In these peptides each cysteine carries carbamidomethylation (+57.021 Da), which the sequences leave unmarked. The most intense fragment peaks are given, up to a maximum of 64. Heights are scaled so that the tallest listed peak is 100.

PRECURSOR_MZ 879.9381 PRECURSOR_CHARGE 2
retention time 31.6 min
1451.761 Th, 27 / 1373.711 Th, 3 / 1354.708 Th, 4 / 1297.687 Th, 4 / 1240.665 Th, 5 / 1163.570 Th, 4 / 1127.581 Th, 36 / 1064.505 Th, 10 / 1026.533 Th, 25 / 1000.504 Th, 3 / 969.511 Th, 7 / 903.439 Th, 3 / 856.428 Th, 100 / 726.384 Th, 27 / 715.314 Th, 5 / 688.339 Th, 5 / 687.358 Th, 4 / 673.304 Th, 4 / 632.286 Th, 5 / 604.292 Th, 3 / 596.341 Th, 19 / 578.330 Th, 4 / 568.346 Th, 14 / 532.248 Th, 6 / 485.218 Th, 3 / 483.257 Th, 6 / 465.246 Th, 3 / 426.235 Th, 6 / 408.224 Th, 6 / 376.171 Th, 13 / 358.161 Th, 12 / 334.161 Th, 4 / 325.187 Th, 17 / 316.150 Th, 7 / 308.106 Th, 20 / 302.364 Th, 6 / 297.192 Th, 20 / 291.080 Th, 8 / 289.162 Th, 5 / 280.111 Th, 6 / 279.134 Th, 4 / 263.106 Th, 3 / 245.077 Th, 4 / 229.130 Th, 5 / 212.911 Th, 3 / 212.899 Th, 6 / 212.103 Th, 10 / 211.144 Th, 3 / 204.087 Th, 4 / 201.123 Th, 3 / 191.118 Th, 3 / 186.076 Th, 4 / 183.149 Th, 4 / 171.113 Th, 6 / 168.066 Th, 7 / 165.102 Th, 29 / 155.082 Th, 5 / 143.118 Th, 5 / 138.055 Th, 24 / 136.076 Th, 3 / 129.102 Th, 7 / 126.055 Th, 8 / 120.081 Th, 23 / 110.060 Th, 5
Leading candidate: FCPGGITGLPAGVNEGRG
Probability correct: 0.99
Modified residues: only the fixed ones; Monoisotopic mass: 1757.8519 Da; Error: +5.5 ppm; Intensity explained: 57%; Cleavages seen: 11 of 17; Order not fixed by the main ion series: F1-C2, P10-A11, G12-V13, N14-E15, G16-G18
Explained peaks:
289.16: y3
532.25: y5
688.34: y7
856.43: y9
969.51: y10
1026.53: y11
1127.58: y12
1240.67: y13
1297.69: y14
1354.71: y15
1451.76: y16
726.38: y16++
308.11: b2
632.29: b6
903.44: b9
280.11: a2
604.29: a6
143.12: internal GI-CO
155.08: internal PG
171.11: internal GI
183.15: internal LP-CO
211.14: internal LP
212.10: internal PGG
325.19: internal PGGI
426.24: internal PGGIT
483.26: internal PGGITG
120.08: imm. F

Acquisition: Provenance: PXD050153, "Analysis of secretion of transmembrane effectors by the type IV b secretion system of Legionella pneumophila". The origin of the sample is Legionella pneumophila. Proteins were cut into peptides with trypsin. Instrument: Q Exactive; fragmentation: HCD.